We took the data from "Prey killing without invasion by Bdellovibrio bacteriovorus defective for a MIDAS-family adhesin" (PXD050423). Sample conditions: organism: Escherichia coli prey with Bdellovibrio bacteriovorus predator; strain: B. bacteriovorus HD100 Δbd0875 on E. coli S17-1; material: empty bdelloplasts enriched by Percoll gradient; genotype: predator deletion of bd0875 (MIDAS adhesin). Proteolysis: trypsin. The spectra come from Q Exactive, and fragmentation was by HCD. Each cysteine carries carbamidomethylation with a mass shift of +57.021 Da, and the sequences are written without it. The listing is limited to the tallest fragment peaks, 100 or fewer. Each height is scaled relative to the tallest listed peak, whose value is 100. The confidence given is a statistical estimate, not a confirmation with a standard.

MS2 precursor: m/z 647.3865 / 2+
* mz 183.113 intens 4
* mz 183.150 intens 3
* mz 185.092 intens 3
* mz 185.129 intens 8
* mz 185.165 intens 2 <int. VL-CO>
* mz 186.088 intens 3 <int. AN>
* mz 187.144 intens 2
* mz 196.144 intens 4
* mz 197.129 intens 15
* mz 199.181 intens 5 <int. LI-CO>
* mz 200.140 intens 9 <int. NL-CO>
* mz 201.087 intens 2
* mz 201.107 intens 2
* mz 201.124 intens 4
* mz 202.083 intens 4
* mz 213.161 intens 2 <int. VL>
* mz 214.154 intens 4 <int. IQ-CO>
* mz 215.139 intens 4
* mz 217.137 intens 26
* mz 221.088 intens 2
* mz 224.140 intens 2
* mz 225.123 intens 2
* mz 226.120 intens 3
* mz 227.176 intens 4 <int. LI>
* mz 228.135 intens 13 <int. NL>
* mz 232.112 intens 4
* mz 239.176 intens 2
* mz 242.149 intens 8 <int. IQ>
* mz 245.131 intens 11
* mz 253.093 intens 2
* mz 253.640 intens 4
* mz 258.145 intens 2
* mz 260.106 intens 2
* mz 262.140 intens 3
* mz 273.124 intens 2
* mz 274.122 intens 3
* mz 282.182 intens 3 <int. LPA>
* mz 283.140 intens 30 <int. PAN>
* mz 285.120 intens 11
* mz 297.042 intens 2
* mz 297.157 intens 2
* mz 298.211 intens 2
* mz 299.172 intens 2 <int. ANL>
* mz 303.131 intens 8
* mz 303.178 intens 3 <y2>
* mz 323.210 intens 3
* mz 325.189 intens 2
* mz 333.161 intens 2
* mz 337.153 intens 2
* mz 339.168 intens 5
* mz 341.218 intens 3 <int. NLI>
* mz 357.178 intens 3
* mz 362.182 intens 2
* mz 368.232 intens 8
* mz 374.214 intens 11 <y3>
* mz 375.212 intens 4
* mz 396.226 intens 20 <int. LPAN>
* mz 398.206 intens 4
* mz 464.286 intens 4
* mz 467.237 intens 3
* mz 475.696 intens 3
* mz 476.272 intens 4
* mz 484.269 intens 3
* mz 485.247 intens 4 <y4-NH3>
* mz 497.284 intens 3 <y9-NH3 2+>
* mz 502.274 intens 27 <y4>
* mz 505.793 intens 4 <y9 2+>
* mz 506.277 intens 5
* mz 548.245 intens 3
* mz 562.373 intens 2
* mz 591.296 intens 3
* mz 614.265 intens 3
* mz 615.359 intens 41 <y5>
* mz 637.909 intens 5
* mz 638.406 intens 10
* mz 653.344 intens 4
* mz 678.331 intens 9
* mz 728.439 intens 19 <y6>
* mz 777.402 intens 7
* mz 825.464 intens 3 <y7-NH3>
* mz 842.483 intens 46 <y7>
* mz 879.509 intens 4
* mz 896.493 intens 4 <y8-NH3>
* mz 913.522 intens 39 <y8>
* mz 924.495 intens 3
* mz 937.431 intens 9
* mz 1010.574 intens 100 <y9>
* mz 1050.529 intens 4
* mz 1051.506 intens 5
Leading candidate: AVLPANLIQAQR
Probability correct: 0.99
Lower-ranked matches: -
Modifications: none
Formula: C57H100N18O16
Calculated mass: 1292.7565 Da
Mass error: +1.5 ppm
Matched intensity: 60%
Termini: one end was not made by the enzyme
Residues whose order the peaks leave open: A1-L3, Q11-R12